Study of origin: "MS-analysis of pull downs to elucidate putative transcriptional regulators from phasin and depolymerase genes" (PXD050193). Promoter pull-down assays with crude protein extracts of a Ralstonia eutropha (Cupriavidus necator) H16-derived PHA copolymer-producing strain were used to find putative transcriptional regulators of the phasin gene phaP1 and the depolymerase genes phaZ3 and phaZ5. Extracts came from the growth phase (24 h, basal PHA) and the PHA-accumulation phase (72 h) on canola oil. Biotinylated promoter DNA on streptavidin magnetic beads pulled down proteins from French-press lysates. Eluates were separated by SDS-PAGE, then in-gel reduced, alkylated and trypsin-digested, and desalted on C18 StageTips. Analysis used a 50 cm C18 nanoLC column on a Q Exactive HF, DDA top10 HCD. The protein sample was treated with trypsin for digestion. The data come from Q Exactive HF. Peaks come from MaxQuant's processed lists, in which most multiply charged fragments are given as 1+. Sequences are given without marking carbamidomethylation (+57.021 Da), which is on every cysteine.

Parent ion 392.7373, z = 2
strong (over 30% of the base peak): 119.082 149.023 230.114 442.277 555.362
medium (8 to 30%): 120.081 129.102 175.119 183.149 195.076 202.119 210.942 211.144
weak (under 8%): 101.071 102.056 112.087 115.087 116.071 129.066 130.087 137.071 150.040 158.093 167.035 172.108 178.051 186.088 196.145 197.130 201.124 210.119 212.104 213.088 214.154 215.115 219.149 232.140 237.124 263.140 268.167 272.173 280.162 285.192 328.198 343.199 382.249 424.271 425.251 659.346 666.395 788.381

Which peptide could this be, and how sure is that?
TQIPLGR 0.85; alternatively something else 0.15

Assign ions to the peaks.
175.119: y_1
232.140: y_2
442.277: y_4
555.362: y_5
230.114: b_2
343.199: b_3
158.093: y_1-NH3
215.115: y_2-NH3
328.198: y_3-NH3
425.251: y_4-NH3
666.395: y_6-NH3
212.104: b_2-H2O
213.088: b_2-NH3
202.119: a_2
183.149: int(IP-CO)
211.144: int(IP)
268.167: int(PLG)
101.071: Q immonium
112.087: R-NH3 immonium

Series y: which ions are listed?
y1, y2, y4 and y5.

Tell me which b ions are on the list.
b2 and b3.

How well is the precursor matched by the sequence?
The m/z calculates to 392.7374, so the error is -0.3 ppm.